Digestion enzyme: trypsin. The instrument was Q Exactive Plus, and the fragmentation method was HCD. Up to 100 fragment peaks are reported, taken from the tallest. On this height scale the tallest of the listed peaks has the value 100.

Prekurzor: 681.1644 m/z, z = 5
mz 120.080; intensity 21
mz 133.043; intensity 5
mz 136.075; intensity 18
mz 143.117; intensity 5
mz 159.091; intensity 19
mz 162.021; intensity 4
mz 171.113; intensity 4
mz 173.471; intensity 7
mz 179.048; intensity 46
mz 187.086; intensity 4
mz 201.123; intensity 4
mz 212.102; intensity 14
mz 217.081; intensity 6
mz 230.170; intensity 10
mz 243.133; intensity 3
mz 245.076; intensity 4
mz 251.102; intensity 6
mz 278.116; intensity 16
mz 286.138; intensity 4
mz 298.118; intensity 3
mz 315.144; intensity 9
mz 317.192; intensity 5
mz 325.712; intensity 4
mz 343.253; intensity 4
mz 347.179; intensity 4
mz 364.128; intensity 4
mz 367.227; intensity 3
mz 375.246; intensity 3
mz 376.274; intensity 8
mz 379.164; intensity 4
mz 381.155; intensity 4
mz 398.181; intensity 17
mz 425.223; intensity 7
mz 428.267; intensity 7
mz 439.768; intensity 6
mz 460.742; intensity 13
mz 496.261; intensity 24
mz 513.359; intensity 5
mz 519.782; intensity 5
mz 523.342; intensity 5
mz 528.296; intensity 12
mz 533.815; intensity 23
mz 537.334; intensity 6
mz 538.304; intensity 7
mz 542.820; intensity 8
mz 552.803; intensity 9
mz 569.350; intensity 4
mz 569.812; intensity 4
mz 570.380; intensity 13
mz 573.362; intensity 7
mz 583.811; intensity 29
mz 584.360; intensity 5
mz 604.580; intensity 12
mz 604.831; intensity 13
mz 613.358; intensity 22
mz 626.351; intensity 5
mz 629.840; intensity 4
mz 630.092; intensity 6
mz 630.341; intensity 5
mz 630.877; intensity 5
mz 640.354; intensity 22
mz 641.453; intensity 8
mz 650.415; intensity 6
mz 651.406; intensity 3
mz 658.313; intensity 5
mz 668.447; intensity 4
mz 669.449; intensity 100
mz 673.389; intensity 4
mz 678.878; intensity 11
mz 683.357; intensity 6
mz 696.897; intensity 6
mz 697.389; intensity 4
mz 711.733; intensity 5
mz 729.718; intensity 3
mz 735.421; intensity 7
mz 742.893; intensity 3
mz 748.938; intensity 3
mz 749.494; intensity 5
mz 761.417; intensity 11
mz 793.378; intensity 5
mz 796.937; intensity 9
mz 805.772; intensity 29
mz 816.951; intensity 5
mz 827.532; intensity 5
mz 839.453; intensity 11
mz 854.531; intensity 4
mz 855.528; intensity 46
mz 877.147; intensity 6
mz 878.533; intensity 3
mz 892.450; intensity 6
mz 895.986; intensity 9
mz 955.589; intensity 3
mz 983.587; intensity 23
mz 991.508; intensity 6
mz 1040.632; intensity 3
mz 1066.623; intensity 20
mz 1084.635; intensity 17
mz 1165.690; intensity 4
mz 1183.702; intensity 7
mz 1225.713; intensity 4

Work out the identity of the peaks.
496.261 = b8++; 613.358 = y9++; 120.080 = F immonium; 136.075 = Y immonium; 460.742 = b7++; 678.878 = y10++; 230.170 = cleaved tag; 895.986 = y14++; 552.803 = b9++; 425.223 = b6++; 735.421 = y11++; 683.357 = b12++; 991.508 = b8; 658.313 = y6; 816.951 = y12++; 317.192 = y3; 1225.713 = y9; 347.179 = b4++; 367.227 = b1

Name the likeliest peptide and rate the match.
(tmt)-HPDNVGAALFGGFVGTYLMPLK(tmt)PEDAAR - 0.99

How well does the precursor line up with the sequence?
theoretical_mz=681.1674; error=-4.4 ppm.

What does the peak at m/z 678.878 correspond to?
Peak at m/z 678.878, assigned y10++: the last 10 residues (MPLKPEDAAR), charge 2+.

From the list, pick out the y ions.
y3, y6, y9, y10, y11, y12 and y14.